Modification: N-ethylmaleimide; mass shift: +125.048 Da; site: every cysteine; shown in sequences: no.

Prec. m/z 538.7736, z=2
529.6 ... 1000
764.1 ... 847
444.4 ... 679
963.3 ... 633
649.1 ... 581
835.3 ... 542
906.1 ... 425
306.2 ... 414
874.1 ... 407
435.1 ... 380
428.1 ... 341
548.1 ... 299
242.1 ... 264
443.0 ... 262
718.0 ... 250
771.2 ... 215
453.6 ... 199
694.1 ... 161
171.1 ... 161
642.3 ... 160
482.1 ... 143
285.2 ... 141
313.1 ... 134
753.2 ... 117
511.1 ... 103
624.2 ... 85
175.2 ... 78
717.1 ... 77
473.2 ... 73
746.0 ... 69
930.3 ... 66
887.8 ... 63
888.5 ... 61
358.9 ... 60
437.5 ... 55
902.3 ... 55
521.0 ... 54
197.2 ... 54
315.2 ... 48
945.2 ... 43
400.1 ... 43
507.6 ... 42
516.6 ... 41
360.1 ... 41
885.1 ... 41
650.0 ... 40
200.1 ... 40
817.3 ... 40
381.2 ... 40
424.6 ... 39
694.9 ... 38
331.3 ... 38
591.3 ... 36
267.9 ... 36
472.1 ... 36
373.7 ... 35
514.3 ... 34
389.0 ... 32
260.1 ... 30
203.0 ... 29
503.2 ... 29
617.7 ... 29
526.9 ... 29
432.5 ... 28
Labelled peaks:
175.2: y1
306.2: y2
435.1: y3
548.1: y4
649.1: y5
764.1: y6
835.3: y7
906.1: y8
453.6: y8²⁺
963.3: y9
482.1: y9²⁺
171.1: b2
242.1: b3
313.1: b4
428.1: b5
642.3: b7
771.2: b8
902.3: b9
817.3: y7-H2O
511.1: b6-H2O
624.2: b7-H2O
753.2: b8-H2O
285.2: a4
529.6: p-H2O²⁺
650.0: y5 isotope
Sequence: IGAADTLEMR (prob. 0.99)
Molecular formula: C44H77N13O16S
Calculated monoisotopic mass: 1075.5332 Da
Bonds covered: 9 of 9
Residues whose order the peaks leave open: none

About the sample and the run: Protein digestion was performed with trypsin. Spectra from Orbitrap Fusion Lumos, fragmentation method CID. Fragment m/z values are accurate only to about 0.5.